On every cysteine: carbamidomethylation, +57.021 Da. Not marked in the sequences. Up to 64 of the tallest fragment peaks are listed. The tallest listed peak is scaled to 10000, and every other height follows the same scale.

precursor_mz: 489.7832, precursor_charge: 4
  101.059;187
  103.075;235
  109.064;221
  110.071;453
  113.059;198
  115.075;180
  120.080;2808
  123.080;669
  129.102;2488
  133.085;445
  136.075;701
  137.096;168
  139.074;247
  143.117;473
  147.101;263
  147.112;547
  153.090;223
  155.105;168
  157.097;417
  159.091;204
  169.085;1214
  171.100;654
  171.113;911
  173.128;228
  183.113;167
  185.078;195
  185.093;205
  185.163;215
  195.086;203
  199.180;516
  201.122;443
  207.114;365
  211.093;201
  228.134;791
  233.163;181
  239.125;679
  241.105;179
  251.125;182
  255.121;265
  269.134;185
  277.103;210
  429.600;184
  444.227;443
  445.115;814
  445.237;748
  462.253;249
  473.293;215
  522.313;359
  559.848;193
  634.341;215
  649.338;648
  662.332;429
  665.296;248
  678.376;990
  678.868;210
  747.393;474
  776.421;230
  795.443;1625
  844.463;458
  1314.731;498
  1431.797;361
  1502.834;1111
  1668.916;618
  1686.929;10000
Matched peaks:
776.421,y7
1431.797,y13
1502.834,y14
795.443,y15++
1686.929,y16
171.113,b2
1668.916,b17
143.117,a2
Proposed sequence: IGVPSATEIIKASSKDAIR
Certainty: highly likely, 90%
Close rivals: none
Modified residues: none
Formula: C85H150N24O28
Theoretical neutral mass: 1955.1051 Da
Precursor error: -0.7 ppm
Bonds covered: 7 of 18
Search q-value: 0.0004

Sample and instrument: Species in the dataset: Homo sapiens and Mus musculus. Proteolysis: trypsin. Fragment peaks have been charge-reduced to 1+ wherever their charge could be determined.